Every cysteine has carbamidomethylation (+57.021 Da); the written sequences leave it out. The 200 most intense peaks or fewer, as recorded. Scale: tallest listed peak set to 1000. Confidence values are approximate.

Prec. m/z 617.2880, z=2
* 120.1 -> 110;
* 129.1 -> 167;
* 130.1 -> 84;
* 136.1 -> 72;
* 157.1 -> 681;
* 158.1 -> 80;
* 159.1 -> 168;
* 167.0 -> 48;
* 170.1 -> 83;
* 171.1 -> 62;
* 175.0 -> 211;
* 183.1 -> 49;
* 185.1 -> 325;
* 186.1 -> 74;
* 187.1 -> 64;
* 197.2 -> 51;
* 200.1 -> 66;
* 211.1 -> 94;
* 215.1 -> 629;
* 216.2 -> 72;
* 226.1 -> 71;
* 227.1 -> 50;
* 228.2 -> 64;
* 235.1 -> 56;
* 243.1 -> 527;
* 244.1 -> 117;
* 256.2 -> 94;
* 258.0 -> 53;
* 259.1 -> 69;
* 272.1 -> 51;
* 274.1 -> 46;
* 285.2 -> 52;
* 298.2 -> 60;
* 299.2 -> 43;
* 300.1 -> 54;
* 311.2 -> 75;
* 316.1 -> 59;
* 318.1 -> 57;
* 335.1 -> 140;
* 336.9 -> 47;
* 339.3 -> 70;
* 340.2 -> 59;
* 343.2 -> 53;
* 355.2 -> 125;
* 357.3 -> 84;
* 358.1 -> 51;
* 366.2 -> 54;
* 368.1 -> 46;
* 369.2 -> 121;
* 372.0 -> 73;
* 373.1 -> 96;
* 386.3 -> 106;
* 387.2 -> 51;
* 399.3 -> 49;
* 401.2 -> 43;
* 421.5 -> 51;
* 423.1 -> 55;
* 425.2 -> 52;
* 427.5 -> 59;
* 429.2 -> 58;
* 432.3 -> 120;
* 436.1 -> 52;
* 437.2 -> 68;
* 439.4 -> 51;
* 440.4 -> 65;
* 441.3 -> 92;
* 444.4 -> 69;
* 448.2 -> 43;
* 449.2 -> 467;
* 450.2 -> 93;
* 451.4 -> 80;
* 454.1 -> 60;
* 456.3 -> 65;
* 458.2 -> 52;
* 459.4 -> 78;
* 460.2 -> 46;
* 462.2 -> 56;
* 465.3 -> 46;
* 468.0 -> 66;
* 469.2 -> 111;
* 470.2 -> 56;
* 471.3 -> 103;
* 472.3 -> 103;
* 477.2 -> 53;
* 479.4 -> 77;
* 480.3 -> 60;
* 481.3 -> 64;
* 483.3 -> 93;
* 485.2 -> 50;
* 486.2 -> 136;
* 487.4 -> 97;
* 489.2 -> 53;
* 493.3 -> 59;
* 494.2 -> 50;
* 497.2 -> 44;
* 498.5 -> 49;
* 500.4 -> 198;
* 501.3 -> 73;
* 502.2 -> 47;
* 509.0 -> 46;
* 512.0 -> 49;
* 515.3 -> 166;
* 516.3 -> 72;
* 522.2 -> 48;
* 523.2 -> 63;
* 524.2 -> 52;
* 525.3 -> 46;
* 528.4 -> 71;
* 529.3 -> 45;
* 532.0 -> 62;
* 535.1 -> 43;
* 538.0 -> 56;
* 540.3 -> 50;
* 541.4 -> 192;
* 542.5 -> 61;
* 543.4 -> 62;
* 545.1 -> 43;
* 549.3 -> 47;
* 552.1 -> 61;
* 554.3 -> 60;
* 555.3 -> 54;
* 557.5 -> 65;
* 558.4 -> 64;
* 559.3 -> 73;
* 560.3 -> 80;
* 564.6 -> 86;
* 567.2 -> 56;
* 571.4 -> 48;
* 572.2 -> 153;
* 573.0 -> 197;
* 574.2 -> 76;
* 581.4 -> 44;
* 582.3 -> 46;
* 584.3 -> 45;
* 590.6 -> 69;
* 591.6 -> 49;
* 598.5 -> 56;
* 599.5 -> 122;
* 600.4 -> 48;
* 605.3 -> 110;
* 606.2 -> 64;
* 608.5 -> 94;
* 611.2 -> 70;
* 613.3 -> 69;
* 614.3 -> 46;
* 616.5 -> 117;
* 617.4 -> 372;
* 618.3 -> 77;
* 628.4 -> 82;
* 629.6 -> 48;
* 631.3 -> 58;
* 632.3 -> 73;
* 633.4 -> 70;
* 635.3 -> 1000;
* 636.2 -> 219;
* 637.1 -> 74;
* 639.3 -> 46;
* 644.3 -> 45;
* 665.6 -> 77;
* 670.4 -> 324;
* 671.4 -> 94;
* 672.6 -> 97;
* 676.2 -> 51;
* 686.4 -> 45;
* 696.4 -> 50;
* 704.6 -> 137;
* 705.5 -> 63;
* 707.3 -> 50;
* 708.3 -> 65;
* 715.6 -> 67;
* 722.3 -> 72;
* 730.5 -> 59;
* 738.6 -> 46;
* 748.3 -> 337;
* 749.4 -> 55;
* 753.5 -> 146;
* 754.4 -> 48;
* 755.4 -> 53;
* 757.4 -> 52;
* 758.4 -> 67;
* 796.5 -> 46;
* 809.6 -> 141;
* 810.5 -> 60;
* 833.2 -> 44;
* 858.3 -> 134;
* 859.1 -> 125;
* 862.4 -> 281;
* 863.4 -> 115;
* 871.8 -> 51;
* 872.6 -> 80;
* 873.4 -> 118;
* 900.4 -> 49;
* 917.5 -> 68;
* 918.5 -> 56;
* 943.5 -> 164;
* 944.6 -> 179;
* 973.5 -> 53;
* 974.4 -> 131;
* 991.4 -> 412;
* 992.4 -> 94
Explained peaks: y1 +R 175.0; y2 +C 335.1; y3 +N 449.2; y4 +W 635.3; y5 +L 748.3; y6 +N 862.4; y7 +E 991.4; b2 +LE 243.1; b4 +EN 486.2; y1-H2O 157.1; y7-NH3 974.4; b4-NH3 469.2; b5-NH3 582.3; a2 215.1; p-H2O^2 608.5; immonium W 159.1; y3 isotope 450.2; y4 isotope 636.2; y5 isotope 749.4; y6 isotope 863.4; y7 isotope 992.4
Potential peptides: {"LEENLWNCR": 0.99}
Bonds covered: 7 of 8
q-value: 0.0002
Residues the ladder does not order: L1-E2

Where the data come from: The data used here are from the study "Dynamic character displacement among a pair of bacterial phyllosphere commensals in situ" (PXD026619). The study's record names Rhizobium sp. Leaf68 and Sphingomonas sp. Leaf257. Proteolytic enzyme: trypsin. Acquisition: HCD on Orbitrap Fusion. Fragment m/z values are accurate only to about 0.5.